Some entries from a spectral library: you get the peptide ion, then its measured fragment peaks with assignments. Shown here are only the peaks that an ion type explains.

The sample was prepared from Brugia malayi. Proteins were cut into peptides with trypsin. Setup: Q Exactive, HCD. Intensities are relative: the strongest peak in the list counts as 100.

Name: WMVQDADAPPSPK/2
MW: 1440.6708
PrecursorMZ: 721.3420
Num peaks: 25
101.071 15 immonium Q
104.053 7 immonium M
129.102 86 y1-H2O
130.086 31 y1-NH3
147.112 36 y1
159.091 58 immonium W
226.154 14 y2-H2O
244.164 48 y2
264.133 7 int PPS-H2O
282.143 30 int PPS
290.131 73 a2
318.126 43 b2
331.196 14 y3
343.159 7 int VQD
417.194 17 b3
428.249 14 y4
507.291 7 y5-H2O
525.301 100 y5
596.337 37 y6
711.365 17 y7
782.402 15 y8
897.428 25 y9
1008.457 9 y10-NH3
1025.488 18 y10
1124.553 43 y11
Certainty: high

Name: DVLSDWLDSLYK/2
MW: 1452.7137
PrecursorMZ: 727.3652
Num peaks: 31
129.102 22 y1-H2O
130.086 12 y1-NH3
136.075 30 immonium Y
147.113 13 y1
159.091 57 immonium W
173.128 9 int LS-CO
183.113 6 int LS-H2O
185.055 5 int SD-H2O
187.107 100 a2
201.123 13 int LS
203.066 4 int SD
215.102 37 b2
229.118 6 int LD
274.118 9 int DW-CO
292.165 2 y2-H2O
298.139 15 int LSD-H2O
302.113 6 int DW
310.175 14 y2
316.150 10 int LSD
328.186 7 b3
371.135 3 int SDW-H2O
389.143 6 int SDW
415.196 4 int DWL
502.226 3 int LSDW
510.291 6 y4
625.317 5 y5
738.399 6 y6
924.478 5 y7
1039.502 6 y8
1126.543 15 y9
1239.609 3 y10
Certainty: high